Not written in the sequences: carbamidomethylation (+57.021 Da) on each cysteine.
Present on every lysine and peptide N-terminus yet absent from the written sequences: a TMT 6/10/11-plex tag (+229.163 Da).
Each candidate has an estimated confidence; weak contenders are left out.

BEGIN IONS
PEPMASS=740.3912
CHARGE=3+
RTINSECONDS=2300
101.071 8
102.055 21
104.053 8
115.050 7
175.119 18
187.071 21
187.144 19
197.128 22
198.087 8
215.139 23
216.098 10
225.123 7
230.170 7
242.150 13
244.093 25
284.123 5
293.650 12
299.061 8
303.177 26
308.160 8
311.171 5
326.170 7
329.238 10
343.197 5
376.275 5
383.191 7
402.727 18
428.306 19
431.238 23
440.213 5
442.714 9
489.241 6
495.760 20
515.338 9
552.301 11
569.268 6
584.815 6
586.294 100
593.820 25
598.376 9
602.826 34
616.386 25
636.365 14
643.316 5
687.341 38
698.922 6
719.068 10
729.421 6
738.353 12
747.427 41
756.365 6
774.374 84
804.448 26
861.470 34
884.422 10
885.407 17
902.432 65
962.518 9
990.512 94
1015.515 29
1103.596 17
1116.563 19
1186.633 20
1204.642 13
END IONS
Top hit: VVSTMGGELTLQSTPGEGAR, 99%
Backbone bonds with an ion: 17 of 19
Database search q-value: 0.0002
Measured neutral mass: 2218.152 Da
Order not shown by the fragments: G16-E17, G18-A19
Fragment matches: 101.071 [imm(Q)], 102.055 [imm(E)], 104.053 [imm(M)], 115.050 [internal GG], 175.119 [y1], 187.071 [internal GE], 187.144 [internal LT-CO], 197.128 [internal LT-H2O], 198.087 [internal QS-H2O], 215.139 [internal LT], 216.098 [internal QS], 230.170 [cleaved tag], 242.150 [internal LQ], 244.093 [internal GGE], 284.123 [internal PGE], 293.650 [y6 2+], 303.177 [y3], 329.238 [b1], 343.197 [internal TLQ], 428.306 [b2], 442.714 [y9-H2O 2+], 489.241 [y5], 515.338 [b3], 569.268 [y6-NH3], 586.294 [y6], 598.376 [b4-H2O], 616.386 [b4], 687.341 [y7], 729.421 [b5-H2O], 747.427 [b5], 756.365 [y8-H2O], 774.374 [y8], 804.448 [b6], 861.470 [b7], 884.422 [y9-H2O], 885.407 [y9-NH3], 902.432 [y9], 962.518 [a8], 990.512 [b8], 1015.515 [y10], 1103.596 [b9], 1116.563 [y11], 1186.633 [b10-H2O], 1204.642 [b10]

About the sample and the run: Species of origin: Oceanidesulfovibrio marinus. The protein sample was treated with trypsin for digestion. Instrument used: Q Exactive Plus. Fragmentation used: HCD.